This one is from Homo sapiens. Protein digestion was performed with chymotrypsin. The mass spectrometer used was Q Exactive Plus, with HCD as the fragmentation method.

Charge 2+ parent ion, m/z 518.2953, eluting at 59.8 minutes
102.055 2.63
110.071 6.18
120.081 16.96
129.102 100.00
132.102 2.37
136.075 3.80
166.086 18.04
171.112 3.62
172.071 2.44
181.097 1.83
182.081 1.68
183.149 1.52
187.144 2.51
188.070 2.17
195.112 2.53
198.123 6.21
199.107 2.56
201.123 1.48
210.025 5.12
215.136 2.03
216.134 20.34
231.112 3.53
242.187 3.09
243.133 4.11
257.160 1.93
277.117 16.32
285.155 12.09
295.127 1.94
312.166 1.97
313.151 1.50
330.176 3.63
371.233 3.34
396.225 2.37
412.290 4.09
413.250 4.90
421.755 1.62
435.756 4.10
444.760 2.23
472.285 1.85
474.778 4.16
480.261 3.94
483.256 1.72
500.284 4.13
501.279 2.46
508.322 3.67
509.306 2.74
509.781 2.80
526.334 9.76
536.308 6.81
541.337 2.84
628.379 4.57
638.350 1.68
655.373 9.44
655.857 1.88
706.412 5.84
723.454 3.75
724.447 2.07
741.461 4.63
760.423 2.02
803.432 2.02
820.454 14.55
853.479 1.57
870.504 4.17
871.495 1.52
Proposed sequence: SKNGLKIEF [99%]
Theoretical neutral mass: 1034.5760 Da
Share of listed intensity explained: 51%
Cleavages seen: 7 of 8
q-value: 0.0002
Precursor neutral mass: 1034.576 Da
Fragment annotation: 166.09 is y1 | 295.13 is y2 | 536.31 is y4 | 706.41 is y6 | 820.45 is y7 | 474.78 is y8(2+) | 216.13 is b2 | 330.18 is b3 | 500.28 is b5 | 628.38 is b6 | 741.46 is b7 | 371.23 is b7(2+) | 870.50 is b8 | 435.76 is b8(2+) | 277.12 is y2-18 | 803.43 is y7-17 | 198.12 is b2-18 | 199.11 is b2-17 | 312.17 is b3-18 | 313.15 is b3-17 | 483.26 is b5-17 | 723.45 is b7-18 | 853.48 is b8-17 | 472.29 is a5 | 509.78 is prec-17(2+) | 171.11 is internal-GL | 172.07 is internal-NG | 242.19 is internal-LK | 243.13 is internal-IE | 285.16 is internal-NGL | 412.29 is internal-GLKI | 413.25 is internal-KNGL | 102.06 is imm E | 120.08 is imm F